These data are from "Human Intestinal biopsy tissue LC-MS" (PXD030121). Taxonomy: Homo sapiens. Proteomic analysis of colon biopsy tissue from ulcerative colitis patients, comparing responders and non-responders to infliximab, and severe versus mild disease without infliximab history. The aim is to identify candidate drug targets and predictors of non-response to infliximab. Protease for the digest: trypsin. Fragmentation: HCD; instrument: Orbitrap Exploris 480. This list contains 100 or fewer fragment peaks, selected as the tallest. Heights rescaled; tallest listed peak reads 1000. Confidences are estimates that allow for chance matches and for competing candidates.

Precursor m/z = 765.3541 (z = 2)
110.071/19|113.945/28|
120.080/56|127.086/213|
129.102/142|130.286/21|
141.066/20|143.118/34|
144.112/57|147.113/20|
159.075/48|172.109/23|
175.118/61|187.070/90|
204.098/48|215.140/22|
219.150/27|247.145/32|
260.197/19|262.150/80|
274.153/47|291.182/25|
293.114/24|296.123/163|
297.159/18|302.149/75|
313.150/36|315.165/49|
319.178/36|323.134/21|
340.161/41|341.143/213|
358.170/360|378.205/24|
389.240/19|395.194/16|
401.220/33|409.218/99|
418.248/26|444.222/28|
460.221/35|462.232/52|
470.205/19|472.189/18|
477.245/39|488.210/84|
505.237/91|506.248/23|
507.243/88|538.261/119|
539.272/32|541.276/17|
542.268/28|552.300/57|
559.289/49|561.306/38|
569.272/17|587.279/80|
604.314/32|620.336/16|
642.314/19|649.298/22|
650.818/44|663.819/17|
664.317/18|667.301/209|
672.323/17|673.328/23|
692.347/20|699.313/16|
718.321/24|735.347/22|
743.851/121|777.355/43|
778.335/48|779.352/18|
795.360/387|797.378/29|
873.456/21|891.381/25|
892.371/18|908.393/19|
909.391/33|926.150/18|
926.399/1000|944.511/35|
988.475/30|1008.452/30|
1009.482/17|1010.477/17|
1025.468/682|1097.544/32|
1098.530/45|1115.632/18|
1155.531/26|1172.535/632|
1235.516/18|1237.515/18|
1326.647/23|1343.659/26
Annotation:
mz,ion
120.080,imm. F
159.075,a2+
175.118,y1+
187.070,b2+
219.150,int FV-CO
247.145,int FV
262.150,y2+
340.161,b3-H2O+
341.143,b3-NH3+
358.170,b3+
409.218,y3+
477.245,a4+
488.210,b4-NH3+
505.237,b4+
538.261,y4+
587.279,b5-NH3+
667.301,y5+
672.323,y10++
718.321,b6-NH3+
735.347,b6+
777.355,y6-H2O+
778.335,y6-NH3+
795.360,y6+
908.393,y7-H2O+
926.399,y7+
1025.468,y8+
1172.535,y9+
What it could be: {"GEK[Carbamyl]FVMQEEFSR": 0.90}
Elemental formula: C66H100N18O22S
Monoisotopic mass: 1528.6980 Da
Cleavages seen: 10 of 11
Organism: Homo sapiens
Measured neutral mass: 1528.694 Da